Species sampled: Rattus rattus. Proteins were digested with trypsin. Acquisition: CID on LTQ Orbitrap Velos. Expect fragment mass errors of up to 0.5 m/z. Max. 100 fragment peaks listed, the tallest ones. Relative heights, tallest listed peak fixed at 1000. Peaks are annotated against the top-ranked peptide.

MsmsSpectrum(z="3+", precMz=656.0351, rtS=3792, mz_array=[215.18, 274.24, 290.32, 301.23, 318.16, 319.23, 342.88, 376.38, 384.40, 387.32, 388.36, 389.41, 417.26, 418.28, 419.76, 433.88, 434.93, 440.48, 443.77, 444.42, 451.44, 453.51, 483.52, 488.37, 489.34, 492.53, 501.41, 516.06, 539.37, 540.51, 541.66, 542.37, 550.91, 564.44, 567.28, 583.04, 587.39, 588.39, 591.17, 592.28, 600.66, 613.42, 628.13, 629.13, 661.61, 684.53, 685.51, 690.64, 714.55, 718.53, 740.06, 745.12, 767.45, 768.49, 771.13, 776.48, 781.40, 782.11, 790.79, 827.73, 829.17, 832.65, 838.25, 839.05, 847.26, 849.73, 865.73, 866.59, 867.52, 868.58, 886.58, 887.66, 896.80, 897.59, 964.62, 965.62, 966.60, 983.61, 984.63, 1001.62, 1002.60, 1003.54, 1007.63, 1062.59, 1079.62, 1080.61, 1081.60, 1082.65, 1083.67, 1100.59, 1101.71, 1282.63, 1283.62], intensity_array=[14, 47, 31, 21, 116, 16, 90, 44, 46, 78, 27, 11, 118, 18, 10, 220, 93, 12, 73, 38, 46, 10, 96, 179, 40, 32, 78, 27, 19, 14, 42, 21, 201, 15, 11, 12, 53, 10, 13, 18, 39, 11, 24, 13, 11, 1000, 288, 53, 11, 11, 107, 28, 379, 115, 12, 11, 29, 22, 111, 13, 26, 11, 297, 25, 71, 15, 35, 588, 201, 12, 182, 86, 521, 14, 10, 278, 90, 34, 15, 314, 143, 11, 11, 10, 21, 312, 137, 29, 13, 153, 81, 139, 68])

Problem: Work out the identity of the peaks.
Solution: 274.24 y2, 342.88 y6(2+), 376.38 b1, 387.32 y3, 388.36 y3 isotope, 433.88 b5(2+), 443.77 y7(2+), 483.52 b6(2+), 488.37 y4, 489.34 y4 isotope, 501.41 y8(2+), 550.91 y9(2+), 587.39 y5, 588.39 y5 isotope, 600.66 y10(2+), 684.53 y6, 685.51 y6 isotope, 690.64 b9(2+), 740.06 b10(2+), 767.45 b4, 768.49 b4 isotope, 790.79 b11(2+), 838.25 b12-H2O(2+), 866.59 b5, 867.52 b5 isotope, 886.58 y7, 887.66 y7 isotope, 896.80 b13(2+), 965.62 b6, 966.60 b6 isotope, 983.61 y8-H2O, 984.63 y8-H2O isotope, 1001.62 y8, 1002.60 y8 isotope, 1080.61 b7, 1081.60 b7 isotope, 1100.59 y9, 1101.71 y9 isotope, 1282.63 b8, 1283.62 b8 isotope

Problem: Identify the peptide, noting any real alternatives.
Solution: (+304.21)-AYDLVVDW(+15.99)PVTLVR
Est. probability: 0.90
Other possibilities: -

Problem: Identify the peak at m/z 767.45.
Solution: m/z 767.45 is identified as b4, representing the first 4 residues (AYDL), charge 1+.

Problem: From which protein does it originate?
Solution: NADH dehydrogenase [ubiquinone] 1 beta subcomplex subunit 10 (Ndufb10, A6HCX0, Rattus norvegicus), residues 36 to 49.

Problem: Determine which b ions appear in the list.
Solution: b1, b4, b5, b6, b7, b8, b9, b10, b11 and b13.

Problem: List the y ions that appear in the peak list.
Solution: y2, y3, y4, y5, y6, y7, y8, y9 and y10.